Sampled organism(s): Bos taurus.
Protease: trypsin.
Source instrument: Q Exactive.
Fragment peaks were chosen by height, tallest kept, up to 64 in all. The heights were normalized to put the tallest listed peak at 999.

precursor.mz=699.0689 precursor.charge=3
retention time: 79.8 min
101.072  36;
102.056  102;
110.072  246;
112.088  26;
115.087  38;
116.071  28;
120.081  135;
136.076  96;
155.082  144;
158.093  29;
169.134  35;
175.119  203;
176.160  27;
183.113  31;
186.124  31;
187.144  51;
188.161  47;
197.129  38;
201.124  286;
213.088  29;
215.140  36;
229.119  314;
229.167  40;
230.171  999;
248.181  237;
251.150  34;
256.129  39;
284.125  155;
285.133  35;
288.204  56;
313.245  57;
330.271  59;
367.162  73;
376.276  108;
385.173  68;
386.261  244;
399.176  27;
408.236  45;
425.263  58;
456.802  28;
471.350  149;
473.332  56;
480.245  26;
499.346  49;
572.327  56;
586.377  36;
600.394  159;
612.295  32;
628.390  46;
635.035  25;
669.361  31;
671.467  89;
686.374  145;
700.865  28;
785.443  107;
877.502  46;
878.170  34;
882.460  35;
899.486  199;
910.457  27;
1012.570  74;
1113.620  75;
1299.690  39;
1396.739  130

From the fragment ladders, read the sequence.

Precursor record: m/z 699.0689 | charge 3+ | neutral mass 2094.185 Da.

y series read C-terminus first; origin at water plus a proton (19.018):
y1 175.119: +156.101 = R
y2 288.204: +113.085 = L/I
y3 425.263: +137.059 = H
y4 572.327: +147.064 = F
y5 686.374: +114.047 = N
y6 785.443: +99.069 = V
y7 899.486: +114.043 = N
y8 1012.570: +113.084 = L/I
y9 1113.620: +101.050 = T
y? 1299.690: +186.070 = a gap, perhaps W, or A + D, or E + G
y? 1396.739: +97.049 = P
Whole peptide (MH+) minus the last y ion: 698.45 = a stretch that the mass alone does not identify

Reading, N- to C-terminus: <gap 698.45>P<gap 186.070>TLNVNFHLR (unresolved stretches are given as masses). I and L are not distinguished.

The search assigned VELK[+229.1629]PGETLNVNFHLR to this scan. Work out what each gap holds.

- VELK[+229.1629]: calculated 698.453, observed 698.45
- GE: calculated 186.064, observed 186.070
The peptide's calculated mass is 2094.179 Da.

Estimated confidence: confident, 99%
Labelled peaks: Imm-E at 102.056 | Imm-H at 110.072 | Imm-R-NH3 at 112.088 | Imm-F at 120.081 | y1-NH3 at 158.093 | y1 at 175.119 | a2 at 201.124 | b2 at 229.119 | whole tag at 230.171 | int PGE at 284.125 | y2 at 288.204 | int PGET at 385.173 | int NFH at 399.176 | y3-NH3 at 408.236 | y3 at 425.263 | y4 at 572.327 | int ELK[+229.1629] at 600.394 | y5 at 686.374 | y6 at 785.443 | y13²⁺ at 877.502 | y7-NH3 at 882.460 | y7 at 899.486 | y8 at 1012.570 | y9 at 1113.620 | y11 at 1299.690 | y12 at 1396.739